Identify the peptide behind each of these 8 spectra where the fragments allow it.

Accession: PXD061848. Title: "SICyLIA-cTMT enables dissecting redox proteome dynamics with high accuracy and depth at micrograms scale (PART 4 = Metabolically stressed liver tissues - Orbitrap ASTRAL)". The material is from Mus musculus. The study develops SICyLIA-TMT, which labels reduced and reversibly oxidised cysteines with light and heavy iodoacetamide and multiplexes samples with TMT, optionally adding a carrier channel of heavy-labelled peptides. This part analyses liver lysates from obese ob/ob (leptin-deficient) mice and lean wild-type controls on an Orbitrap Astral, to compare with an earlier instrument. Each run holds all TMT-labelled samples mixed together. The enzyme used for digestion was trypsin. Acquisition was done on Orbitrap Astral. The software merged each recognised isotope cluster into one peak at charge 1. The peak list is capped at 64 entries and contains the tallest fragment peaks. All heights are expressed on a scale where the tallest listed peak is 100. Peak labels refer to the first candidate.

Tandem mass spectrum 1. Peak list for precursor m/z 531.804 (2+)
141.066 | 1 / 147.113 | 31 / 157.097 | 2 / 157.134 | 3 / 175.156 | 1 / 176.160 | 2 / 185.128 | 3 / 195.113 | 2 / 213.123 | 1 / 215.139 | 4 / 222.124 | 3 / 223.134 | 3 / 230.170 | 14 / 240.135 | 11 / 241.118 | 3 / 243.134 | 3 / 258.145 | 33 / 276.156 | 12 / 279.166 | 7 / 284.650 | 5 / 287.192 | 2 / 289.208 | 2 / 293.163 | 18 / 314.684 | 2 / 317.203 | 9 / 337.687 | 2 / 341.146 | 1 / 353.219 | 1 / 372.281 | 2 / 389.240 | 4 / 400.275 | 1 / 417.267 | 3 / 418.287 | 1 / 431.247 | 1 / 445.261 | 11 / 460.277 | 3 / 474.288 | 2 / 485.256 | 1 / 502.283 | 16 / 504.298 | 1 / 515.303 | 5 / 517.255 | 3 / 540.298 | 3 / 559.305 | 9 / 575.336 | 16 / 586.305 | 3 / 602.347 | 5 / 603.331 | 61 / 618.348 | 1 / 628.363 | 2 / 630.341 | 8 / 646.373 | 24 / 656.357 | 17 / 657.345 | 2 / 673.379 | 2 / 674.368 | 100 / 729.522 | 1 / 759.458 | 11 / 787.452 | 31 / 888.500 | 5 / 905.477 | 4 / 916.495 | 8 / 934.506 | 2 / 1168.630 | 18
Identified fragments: -
Rank 1: unidentified
Measured neutral mass: 1061.593 Da

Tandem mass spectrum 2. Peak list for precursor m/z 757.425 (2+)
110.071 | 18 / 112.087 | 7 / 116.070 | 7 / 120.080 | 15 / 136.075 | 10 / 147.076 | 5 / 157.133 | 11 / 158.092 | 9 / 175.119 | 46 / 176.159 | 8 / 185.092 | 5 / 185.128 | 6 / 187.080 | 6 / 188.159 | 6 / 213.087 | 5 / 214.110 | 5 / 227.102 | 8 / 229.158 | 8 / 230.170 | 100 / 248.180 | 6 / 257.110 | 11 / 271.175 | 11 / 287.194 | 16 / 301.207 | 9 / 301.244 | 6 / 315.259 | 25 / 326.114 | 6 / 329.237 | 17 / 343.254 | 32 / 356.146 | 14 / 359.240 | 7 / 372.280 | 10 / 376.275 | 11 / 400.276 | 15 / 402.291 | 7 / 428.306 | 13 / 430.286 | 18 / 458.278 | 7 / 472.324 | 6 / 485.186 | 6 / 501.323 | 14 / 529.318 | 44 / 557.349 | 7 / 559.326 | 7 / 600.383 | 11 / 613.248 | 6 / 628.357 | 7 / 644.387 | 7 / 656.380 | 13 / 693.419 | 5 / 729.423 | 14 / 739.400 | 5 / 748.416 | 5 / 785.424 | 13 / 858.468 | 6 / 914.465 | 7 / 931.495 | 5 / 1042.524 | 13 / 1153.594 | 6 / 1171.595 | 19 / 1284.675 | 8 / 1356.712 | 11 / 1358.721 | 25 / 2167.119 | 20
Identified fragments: 175.12 y1; 359.24 y3; 472.32 y4; 600.38 y5; 729.42 y6; 858.47 y7; 1171.60 y10; 343.25 b1; 430.29 b2; 656.38 b4; 785.42 b5; 914.47 b6; 1042.52 b7; 158.09 y1-NH3; 271.18 y2-NH3; 1153.59 y10-H2O; 315.26 a1; 402.29 a2; 748.42 parent-H2O^2; 356.15 int(PEE); 485.19 int(PEEE); 613.25 int(PEEEQ); 112.09 imm R-NH3; 230.17 intact tag
Rank 1: (+229.16)-LSPEEEQLALR, 99%
Theoretical neutral mass: 1512.8351 Da
Bonds covered: 8 of 10
Measured neutral mass: 1512.835 Da

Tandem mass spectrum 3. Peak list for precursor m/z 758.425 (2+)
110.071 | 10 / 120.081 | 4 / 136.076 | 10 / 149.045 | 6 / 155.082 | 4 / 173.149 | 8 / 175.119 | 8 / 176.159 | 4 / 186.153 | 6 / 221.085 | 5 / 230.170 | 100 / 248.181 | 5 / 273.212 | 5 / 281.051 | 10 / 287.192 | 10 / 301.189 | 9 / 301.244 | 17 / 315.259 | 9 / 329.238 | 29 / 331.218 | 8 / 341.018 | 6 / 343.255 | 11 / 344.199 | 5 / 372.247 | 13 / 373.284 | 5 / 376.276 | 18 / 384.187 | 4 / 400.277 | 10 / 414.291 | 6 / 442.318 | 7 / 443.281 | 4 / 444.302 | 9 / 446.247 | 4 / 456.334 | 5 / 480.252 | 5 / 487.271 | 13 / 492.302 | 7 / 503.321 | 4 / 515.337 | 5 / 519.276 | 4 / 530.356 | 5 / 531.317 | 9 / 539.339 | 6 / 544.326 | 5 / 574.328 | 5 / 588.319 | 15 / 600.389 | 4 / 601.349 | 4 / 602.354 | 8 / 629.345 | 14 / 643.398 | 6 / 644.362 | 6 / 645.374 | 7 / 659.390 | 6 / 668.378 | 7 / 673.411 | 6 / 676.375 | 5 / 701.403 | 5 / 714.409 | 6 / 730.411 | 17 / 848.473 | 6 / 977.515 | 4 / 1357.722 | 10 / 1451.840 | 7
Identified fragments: 376.28 y1; 539.34 y2; 668.38 y3; 329.24 b1; 492.30 b2; 848.47 b5; 977.52 b6; 301.24 a1; 136.08 imm Y; 230.17 intact tag
Rank 1: (+229.16)-VYLQ(+0.98)NEYK(+229.16), 50% / (+229.16)-VYLQN(+0.98)EYK(+229.16), 50%
Same sequence; the site is what is uncertain.
Measured neutral mass: 1514.835 Da

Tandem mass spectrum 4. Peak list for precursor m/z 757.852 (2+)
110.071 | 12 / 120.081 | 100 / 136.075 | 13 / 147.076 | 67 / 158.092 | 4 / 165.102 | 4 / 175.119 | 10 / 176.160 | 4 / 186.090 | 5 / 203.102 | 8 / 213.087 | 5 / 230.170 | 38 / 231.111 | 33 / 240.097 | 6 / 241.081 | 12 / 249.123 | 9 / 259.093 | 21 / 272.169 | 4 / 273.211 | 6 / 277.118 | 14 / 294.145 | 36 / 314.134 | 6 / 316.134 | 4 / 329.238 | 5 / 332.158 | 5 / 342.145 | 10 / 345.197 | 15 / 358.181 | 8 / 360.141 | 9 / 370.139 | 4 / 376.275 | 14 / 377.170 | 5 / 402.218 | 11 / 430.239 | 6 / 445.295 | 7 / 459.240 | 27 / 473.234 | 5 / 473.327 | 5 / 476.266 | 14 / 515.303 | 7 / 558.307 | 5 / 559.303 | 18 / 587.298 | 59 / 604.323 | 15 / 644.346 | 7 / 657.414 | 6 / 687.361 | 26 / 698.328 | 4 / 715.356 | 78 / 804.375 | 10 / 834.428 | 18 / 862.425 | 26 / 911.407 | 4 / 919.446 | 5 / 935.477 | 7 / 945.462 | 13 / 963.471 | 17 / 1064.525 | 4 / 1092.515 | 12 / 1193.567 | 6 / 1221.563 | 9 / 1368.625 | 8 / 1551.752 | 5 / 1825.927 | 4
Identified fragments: 147.08 y1; 294.15 y2; 345.20 b1; 402.22 b2; 459.24 b3; 587.30 b4; 715.36 b5; 862.43 b6; 963.47 b7; 1092.52 b8; 1221.56 b9; 1368.63 b10; 277.12 y2-NH3; 698.33 b5-NH3; 945.46 b7-H2O; 559.30 a4; 687.36 a5; 834.43 a6; 935.48 a7; 1064.53 a8; 1193.57 a9; 231.11 int(FT-H2O); 241.08 int(EE-H2O); 249.12 int(FT); 259.09 int(EE); 360.14 int(TEE); 120.08 imm F; 230.17 intact tag
Rank 1: (+229.16)-DGGQQFTEEFQ, 99%
Theoretical neutral mass: 1513.6888 Da
Bonds covered: 10 of 10
Measured neutral mass: 1513.689 Da

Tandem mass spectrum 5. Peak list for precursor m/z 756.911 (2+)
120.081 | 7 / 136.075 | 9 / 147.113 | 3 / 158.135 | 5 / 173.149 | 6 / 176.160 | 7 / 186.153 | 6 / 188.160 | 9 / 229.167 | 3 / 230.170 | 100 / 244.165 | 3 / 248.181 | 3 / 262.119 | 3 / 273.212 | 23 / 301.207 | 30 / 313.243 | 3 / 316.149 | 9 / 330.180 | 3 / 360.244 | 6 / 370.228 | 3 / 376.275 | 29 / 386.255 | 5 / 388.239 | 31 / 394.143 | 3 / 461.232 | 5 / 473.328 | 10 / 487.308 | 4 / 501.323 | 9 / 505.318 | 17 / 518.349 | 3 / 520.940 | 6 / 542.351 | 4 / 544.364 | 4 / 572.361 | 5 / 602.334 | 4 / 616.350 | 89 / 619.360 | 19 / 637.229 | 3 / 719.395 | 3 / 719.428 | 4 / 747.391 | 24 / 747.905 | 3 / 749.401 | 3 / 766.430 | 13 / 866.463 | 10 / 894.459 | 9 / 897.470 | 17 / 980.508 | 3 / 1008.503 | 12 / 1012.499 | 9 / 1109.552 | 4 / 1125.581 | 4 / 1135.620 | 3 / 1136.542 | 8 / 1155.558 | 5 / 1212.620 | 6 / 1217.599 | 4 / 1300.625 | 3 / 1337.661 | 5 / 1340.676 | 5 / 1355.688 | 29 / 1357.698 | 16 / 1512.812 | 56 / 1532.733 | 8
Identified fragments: 376.28 y1; 505.32 y2; 619.36 y3; 766.43 y4; 897.47 y5; 1012.50 y6; 1125.58 y7; 1212.62 y8; 301.21 b1; 388.24 b2; 501.32 b3; 616.35 b4; 747.39 b5; 894.46 b6; 1008.50 b7; 487.31 y2-H2O; 602.33 y3-NH3; 749.40 y4-NH3; 370.23 b2-H2O; 273.21 a1; 360.24 a2; 473.33 a3; 719.40 a5; 866.46 a6; 980.51 a7; 747.91 parent-H2O^2; 1512.81 parent; 262.12 int(FN); 316.15 int(SLD); 394.14 int(DMF); 120.08 imm F; 230.17 intact tag
Rank 1: (+229.16)-ASLDMFNQ(+0.98)K(+229.16), 99%
Theoretical neutral mass: 1511.8060 Da
Bonds covered: 8 of 8
Measured neutral mass: 1511.807 Da

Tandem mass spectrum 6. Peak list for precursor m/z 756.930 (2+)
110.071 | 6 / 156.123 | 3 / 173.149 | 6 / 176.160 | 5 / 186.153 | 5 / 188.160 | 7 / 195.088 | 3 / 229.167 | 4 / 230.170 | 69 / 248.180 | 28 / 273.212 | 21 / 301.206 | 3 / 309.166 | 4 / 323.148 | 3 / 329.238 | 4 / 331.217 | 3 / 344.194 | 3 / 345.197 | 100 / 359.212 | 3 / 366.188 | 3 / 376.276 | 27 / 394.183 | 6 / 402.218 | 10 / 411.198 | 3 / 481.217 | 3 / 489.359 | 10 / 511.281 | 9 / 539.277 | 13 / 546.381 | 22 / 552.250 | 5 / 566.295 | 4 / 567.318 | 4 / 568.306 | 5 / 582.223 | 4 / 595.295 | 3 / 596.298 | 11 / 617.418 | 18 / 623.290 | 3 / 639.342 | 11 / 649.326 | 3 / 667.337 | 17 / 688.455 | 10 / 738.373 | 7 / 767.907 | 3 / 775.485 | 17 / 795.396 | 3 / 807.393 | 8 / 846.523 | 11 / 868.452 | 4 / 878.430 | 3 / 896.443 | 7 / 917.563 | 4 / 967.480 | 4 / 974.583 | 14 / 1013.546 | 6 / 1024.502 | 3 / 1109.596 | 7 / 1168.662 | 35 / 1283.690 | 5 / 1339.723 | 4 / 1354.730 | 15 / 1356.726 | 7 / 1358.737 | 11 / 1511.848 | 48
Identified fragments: 376.28 y1; 489.36 y2; 546.38 y3; 617.42 y4; 688.46 y5; 775.49 y6; 846.52 y7; 917.56 y8; 974.58 y9; 1168.66 y11; 345.20 b1; 402.22 b2; 539.28 b3; 596.30 b4; 667.34 b5; 738.37 b6; 896.44 b8; 967.48 b9; 1024.50 b10; 649.33 b5-H2O; 807.39 b7-H2O; 878.43 b8-H2O; 511.28 a3; 568.31 a4; 639.34 a5; 868.45 a8; 195.09 int(GH); 323.15 int(GHGA); 110.07 imm H; 230.17 intact tag
Rank 1: (+229.16)-N(+0.98)GHGAASAAGLK(+229.16), 99%
Theoretical neutral mass: 1511.8462 Da
Bonds covered: 11 of 11
Measured neutral mass: 1511.845 Da

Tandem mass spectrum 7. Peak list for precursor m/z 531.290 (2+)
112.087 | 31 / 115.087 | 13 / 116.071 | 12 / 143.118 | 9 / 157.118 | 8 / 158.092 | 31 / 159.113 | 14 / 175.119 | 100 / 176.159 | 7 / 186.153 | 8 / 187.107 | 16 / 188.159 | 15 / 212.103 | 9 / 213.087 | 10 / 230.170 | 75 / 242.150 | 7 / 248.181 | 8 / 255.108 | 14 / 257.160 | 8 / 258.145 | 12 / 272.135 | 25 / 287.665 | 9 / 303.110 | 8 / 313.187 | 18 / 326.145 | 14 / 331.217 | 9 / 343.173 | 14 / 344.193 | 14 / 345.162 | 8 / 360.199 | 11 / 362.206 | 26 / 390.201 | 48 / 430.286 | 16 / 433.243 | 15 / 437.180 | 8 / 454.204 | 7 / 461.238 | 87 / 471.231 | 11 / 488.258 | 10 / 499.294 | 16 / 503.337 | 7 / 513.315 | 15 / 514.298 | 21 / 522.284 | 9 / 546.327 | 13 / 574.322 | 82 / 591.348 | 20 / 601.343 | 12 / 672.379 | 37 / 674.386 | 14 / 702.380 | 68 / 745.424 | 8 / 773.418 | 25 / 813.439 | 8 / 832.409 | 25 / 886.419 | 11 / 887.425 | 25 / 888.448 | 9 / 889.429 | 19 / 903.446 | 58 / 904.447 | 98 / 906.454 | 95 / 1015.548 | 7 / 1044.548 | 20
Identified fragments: 175.12 y1; 360.20 y3; 488.26 y4; 601.34 y5; 672.38 y6; 390.20 b1; 461.24 b2; 574.32 b3; 702.38 b4; 773.42 b5; 158.09 y1-NH3; 272.14 y2-NH3; 343.17 y3-NH3; 471.23 y4-NH3; 362.21 a1; 433.24 a2; 546.33 a3; 674.39 a4; 745.42 a5; 522.28 parent-H2O^2; 242.15 int(LQ); 313.19 int(ALQ); 112.09 imm R-NH3; 230.17 intact tag
Rank 1: (+229.16)-C(+57.02)ALQANR, 99%
Theoretical neutral mass: 1060.5651 Da
Bonds covered: 6 of 6
Measured neutral mass: 1060.565 Da

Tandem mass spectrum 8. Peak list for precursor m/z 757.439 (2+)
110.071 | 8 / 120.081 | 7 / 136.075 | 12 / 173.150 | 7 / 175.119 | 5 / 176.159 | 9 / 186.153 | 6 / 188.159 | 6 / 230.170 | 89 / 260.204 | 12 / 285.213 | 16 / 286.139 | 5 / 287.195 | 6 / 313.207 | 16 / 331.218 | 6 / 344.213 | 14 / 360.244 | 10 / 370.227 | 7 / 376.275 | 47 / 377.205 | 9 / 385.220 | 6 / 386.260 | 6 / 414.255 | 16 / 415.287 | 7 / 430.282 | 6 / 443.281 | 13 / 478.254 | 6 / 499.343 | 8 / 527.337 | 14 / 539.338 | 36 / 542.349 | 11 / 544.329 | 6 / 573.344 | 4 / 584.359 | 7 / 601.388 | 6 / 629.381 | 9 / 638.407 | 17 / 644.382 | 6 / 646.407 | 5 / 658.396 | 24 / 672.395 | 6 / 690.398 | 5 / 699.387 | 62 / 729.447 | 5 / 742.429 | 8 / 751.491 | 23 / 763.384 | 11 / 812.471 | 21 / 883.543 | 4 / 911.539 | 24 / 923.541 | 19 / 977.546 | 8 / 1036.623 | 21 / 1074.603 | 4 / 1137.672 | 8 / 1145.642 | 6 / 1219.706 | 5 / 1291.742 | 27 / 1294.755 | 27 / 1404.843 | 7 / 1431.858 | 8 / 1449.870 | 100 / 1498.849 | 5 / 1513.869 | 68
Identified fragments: 376.28 y1; 539.34 y2; 638.41 y3; 751.49 y4; 923.54 y6; 1036.62 y7; 1137.67 y8; 377.21 b1; 478.25 b2; 763.38 b5; 414.26 b2-CH4SO; 527.34 b3-CH4SO; 584.36 b4-CH4SO; 699.39 b5-CH4SO; 812.47 b6-CH4SO; 911.54 b7-CH4SO; 1074.60 b8-CH4SO; 1513.87 parent; 286.14 int(LGD); 136.08 imm Y; 230.17 intact tag
Rank 1: (+229.16)-M(+15.99)TLGDIVYK(+229.16), 99%
Theoretical neutral mass: 1512.8627 Da
Bonds covered: 7 of 8
Measured neutral mass: 1512.863 Da